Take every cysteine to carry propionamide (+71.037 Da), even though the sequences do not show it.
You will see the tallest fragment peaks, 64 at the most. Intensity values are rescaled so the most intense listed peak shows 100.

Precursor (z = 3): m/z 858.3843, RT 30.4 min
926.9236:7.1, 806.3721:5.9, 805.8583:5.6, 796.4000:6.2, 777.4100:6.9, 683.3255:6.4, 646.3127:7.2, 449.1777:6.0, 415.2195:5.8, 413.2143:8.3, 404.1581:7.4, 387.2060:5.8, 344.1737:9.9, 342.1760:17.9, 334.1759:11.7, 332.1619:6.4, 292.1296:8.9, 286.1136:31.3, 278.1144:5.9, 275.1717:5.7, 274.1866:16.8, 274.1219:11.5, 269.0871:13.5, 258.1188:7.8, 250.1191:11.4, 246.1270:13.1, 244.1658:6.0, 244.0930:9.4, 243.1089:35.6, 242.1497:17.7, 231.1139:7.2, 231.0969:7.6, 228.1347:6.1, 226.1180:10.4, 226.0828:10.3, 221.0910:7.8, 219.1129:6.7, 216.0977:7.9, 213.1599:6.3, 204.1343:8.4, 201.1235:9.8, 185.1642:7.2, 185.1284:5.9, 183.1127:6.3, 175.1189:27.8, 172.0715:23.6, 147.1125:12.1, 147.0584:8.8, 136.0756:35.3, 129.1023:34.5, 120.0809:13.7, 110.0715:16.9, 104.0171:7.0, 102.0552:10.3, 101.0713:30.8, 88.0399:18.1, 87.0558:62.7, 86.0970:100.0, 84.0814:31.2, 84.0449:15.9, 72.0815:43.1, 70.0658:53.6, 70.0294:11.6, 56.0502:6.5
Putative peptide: NGNYCVLQMDQSYKPDENEVR [0.90]
PTMs: only the fixed ones | Elemental formula: C107H165N31O39S2 | Matched intensity: 64% | Species: Homo sapiens | Neutral mass: 2572.131 Da | Residues whose order the peaks leave open: N1-G2, C5-Q8, M9-D16, E17-E19
Labelled peaks:
70.0658,immonium P
72.0815,immonium V
84.0449,immonium E-H2O
84.0814,immonium K-NH3
86.0970,immonium L/I
87.0558,a1
88.0399,immonium D
101.0713,immonium Q
102.0552,immonium E
136.0756,immonium Y
172.0715,b2
175.1189,y1
185.1642,VL-CO internal
213.1599,VL internal
216.0977,QS internal
242.1497,LQ internal
244.0930,DQ internal
246.1270,CV-CO internal
250.1191,NY-CO internal
258.1188,a3
269.0871,b3-NH3
274.1219,CV internal
274.1866,y2
278.1144,NY internal
286.1136,b3
387.2060,CVL internal
449.1777,b4
646.3127,y5
805.8583,y13++

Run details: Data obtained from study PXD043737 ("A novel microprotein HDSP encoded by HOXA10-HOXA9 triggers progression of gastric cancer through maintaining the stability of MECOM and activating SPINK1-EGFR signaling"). The sample comes from Homo sapiens. The protease used was trypsin. Spectra from Q Exactive HF, fragmentation method HCD.